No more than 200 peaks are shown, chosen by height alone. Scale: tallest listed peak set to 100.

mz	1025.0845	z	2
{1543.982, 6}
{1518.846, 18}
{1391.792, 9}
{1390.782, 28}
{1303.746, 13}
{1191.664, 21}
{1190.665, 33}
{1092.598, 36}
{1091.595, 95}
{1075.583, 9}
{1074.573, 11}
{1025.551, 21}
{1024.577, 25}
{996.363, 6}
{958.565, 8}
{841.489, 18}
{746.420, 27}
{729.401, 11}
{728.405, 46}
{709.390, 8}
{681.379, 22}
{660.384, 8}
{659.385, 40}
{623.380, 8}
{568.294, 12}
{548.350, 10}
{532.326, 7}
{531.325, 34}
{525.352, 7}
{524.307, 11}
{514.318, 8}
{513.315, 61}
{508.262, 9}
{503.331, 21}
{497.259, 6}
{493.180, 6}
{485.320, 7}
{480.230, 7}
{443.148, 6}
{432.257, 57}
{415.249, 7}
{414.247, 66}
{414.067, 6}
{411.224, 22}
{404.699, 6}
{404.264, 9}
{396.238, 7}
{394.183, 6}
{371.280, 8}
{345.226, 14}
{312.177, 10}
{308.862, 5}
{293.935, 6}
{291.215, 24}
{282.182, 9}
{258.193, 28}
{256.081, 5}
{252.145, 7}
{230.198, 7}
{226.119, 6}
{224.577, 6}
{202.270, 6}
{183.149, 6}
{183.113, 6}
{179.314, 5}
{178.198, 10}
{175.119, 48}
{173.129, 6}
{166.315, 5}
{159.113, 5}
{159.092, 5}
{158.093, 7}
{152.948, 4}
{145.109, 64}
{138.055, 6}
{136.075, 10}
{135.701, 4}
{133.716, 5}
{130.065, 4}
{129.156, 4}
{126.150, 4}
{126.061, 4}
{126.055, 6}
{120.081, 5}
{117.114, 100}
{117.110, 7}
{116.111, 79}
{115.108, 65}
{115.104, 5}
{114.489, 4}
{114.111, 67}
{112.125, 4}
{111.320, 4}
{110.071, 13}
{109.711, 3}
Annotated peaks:
175.119	y1 +R
312.177	y2 +H
497.259	y4 +NA
568.294	y5 +A
681.379	y6 +I
1091.595	y10
1190.665	y11 +V
1303.746	y12 +I
1390.782	y13 +S
1518.846	y14 +Q
258.193	b1 +(itraq4)-I
345.226	b2 +S
432.257	b3 +S
531.325	b4 +V
659.385	b5 +Q
746.420	b6 +S
958.565	b8 +IV
158.093	y1-NH3
480.230	y4-NH3
1074.573	y10-NH3
414.247	b3-H2O
513.315	b4-H2O
728.405	b6-H2O
841.489	b7-H2O
230.198	a1
404.264	a3
503.331	a4
282.182	int(PAL)
394.183	int(ANAH)
411.224	int(PALE)
524.307	int(PALEI)
110.071	Imm-H
145.109	intact tag
114.111	reporter
115.104	reporter
115.108	reporter
116.111	reporter
117.110	reporter
117.114	reporter
415.249	b3-H2O M+1
514.318	b4-H2O M+1
532.326	b4 M+1
660.384	b5 M+1
1075.583	y10-NH3 M+1
1092.598	y10 M+1
1191.664	y11 M+1
1391.792	y13 M+1
Ranking:
* (itraq4)-ISSVQSIVPALEIANAHR: 99%
Precursor mass error: +2.2 ppm
Explained intensity: 79%
Cleavages seen: 13 of 17
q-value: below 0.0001
From protein: 60 kDa heat shock protein, mitochondrial (Hspd1, P63038)
Measured neutral mass: 2048.154 Da

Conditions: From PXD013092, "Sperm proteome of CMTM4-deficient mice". The sample was sourced from Mus musculus. Conditions of this sample: material: sperm; itraq mix: Cmtm4 knockout and wild type. Cleaved with trypsin. Mass spectrometer: Q Exactive.